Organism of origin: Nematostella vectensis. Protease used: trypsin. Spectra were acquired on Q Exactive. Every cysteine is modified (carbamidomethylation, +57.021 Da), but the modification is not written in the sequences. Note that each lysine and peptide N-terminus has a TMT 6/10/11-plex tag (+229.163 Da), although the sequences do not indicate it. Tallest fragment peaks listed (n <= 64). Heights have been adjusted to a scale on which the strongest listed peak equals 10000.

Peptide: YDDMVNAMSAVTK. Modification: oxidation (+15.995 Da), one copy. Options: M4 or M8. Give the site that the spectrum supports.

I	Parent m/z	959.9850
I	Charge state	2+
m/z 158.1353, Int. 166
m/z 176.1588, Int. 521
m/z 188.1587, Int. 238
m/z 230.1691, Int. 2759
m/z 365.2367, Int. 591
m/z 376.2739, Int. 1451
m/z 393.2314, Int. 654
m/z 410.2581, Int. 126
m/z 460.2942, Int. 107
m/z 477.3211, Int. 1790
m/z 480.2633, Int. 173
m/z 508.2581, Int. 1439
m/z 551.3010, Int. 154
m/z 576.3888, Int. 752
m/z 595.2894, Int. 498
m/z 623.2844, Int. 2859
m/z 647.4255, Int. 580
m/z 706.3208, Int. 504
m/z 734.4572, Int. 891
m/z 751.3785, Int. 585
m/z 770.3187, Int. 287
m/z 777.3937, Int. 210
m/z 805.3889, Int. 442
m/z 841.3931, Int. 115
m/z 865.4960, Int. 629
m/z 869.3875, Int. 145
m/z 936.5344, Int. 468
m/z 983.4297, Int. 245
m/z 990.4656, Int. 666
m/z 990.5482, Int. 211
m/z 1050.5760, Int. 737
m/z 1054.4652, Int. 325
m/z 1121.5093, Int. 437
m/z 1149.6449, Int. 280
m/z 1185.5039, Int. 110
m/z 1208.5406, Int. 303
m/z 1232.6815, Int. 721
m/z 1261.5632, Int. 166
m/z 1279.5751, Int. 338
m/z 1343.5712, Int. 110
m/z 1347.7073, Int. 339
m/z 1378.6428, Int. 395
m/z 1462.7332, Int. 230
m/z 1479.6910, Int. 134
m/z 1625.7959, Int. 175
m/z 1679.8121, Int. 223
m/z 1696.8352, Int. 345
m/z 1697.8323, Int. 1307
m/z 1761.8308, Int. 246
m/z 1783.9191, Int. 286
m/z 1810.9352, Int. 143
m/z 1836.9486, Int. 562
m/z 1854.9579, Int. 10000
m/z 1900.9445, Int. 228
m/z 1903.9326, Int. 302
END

The peptide is YDDM[+15.9949]VNAMSAVTK, with the modification on M4. Putting the modification on M4 matches y6 at 865.4960, y7 at 936.5344 and y8 at 1050.5760; putting it on M8 does not.

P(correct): 0.99
Peak annotations: cleaved tag = 230.1691, a1 = 365.2367, y1 = 376.2739, b1 = 393.2314, y2-NH3 = 460.2942, y2 = 477.3211, a2 = 480.2633, b2 = 508.2581, y3 = 576.3888, a3 = 595.2894, b3 = 623.2844, y4 = 647.4255, b4-CH4SO = 706.3208, y5 = 734.4572, b4 = 770.3187, b5-CH4SO = 805.3889, a5 = 841.3931, y6 = 865.4960, b5 = 869.3875, y7 = 936.5344, b6 = 983.4297, b7-CH4SO = 990.4656, y8 = 1050.5760, b7 = 1054.4652, b8-CH4SO = 1121.5093, y9 = 1149.6449, b8 = 1185.5039, b9-CH4SO = 1208.5406, y10-CH4SO = 1232.6815, b10-CH4SO = 1279.5751, b10 = 1343.5712, y11-CH4SO = 1347.7073, b11-CH4SO = 1378.6428, y12-CH4SO = 1462.7332, b12-CH4SO = 1479.6910